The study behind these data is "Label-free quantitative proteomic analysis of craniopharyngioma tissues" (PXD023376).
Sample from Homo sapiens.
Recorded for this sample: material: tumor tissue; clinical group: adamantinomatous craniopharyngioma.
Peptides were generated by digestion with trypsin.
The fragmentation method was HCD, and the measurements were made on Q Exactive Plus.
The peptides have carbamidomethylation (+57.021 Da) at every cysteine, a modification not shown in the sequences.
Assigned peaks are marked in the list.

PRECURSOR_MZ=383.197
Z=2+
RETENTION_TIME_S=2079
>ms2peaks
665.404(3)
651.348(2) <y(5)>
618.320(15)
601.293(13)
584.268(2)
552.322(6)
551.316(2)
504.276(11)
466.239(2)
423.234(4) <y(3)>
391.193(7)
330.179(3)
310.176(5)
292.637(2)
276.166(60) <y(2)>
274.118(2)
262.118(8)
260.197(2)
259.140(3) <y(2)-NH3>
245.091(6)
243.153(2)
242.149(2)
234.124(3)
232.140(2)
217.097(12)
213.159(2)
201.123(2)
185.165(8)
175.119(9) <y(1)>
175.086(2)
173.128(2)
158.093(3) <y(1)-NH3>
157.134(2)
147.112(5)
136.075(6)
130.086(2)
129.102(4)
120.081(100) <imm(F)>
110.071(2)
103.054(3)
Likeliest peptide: GGDLFTR (85%); alternatively FNGQATK (5%)
Different peptides fit this precursor.
Chemical formula: C33H52N10O11
Monoisotopic mass: 764.3817 Da
Explained intensity: 55%
Cleavages seen: 4 of 6
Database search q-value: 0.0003
Residues whose order the peaks leave open: D3-L4